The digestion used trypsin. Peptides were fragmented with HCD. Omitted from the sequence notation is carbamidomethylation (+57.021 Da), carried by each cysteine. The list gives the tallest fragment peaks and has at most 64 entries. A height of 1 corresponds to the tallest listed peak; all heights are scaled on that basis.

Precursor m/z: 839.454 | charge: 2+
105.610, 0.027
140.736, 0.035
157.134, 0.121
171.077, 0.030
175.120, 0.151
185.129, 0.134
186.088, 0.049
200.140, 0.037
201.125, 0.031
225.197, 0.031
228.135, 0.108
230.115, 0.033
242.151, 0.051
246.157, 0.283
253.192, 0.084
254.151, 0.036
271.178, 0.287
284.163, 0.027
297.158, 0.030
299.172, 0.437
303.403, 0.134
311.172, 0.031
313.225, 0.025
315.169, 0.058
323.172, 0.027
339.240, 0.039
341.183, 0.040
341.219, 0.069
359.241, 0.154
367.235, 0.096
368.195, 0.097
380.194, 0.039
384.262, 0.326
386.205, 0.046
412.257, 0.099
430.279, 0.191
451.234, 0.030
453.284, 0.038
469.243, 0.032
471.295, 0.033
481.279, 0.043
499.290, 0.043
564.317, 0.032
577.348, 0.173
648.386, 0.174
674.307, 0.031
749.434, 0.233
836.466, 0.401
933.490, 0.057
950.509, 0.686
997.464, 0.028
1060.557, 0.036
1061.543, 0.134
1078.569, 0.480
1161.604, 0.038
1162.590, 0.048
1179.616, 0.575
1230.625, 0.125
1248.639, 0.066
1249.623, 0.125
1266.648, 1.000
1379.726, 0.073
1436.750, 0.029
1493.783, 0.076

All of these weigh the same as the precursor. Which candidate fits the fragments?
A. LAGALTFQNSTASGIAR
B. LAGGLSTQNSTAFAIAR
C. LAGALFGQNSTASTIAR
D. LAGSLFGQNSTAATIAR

LAGGLSTQNSTAFAIAR, option B. Per candidate, the matched b and y ions number 7 for A, 21 for B, 8 for C and 7 for D.

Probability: 99%
Fragment ions: 175.120 [y(1)], 246.157 [y(2)], 359.241 [y(3)], 430.279 [y(4)], 577.348 [y(5)], 648.386 [y(6)], 749.434 [y(7)], 836.466 [y(8)], 950.509 [y(9)], 1078.569 [y(10)], 1179.616 [y(11)], 1266.648 [y(12)], 1379.726 [y(13)], 1436.750 [y(14)], 1493.783 [y(15)], 185.129 [b(2)], 242.151 [b(3)], 299.172 [b(4)], 412.257 [b(5)], 499.290 [b(6)], 1248.639 [b(13)], 933.490 [y(9)-NH3], 1060.557 [y(10)-H2O], 1061.543 [y(10)-NH3], 1161.604 [y(11)-H2O], 1162.590 [y(11)-NH3], 1249.623 [y(12)-NH3], 481.279 [b(6)-H2O], 1230.625 [b(13)-H2O], 157.134 [a(2)], 271.178 [a(4)], 384.262 [a(5)], 471.295 [a(6)], 186.088 [internal-AGG], 201.125 [internal-LS], 228.135 [internal-GGL], 230.115 [internal-TQ], 315.169 [internal-GGLS]